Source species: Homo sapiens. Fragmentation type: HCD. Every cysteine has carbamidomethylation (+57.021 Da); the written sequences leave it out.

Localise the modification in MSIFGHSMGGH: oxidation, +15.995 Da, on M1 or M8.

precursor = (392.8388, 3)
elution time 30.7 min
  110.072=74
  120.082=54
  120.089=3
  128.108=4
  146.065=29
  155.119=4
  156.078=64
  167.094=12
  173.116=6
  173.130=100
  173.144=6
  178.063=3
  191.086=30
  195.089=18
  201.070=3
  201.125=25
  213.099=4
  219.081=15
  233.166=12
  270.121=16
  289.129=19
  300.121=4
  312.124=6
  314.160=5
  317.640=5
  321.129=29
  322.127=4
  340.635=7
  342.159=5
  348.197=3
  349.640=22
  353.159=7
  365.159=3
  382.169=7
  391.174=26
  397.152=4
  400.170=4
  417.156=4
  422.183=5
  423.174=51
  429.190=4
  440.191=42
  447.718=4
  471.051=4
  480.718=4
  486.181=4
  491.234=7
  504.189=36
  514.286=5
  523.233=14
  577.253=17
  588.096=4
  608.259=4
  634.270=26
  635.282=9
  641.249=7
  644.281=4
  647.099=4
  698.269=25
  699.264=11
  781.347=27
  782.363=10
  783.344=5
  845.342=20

M8 fits y6++ at 321.129, y8++ at 423.174 and y5 at 504.189; the alternative, M1, fails to. The peptide is MSIFGHSM[+15.9949]GGH, with the modification on M8.

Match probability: 0.99
Fragment matches:
156.078	y1
213.099	y2
270.121	y3
417.156	y4
504.189	y5
641.249	y6
321.129	y6++
698.269	y7
349.640	y7++
845.342	y8
423.174	y8++
523.233	y10++
219.081	b2
195.089	y2-H2O
353.159	y4-CH4SO
440.191	y5-CH4SO
486.181	y5-H2O
577.253	y6-CH4SO
289.129	y6-CH4SO++
312.124	y6-H2O++
634.270	y7-CH4SO
317.640	y7-CH4SO++
340.635	y7-H2O++
781.347	y8-CH4SO
391.174	y8-CH4SO++
491.234	y10-CH4SO++
201.070	b2-H2O
191.086	a2
173.130	internal SI-CO
201.125	internal SI
342.159	internal FGH
429.190	internal FGHS
110.072	immonium H
120.082	immonium F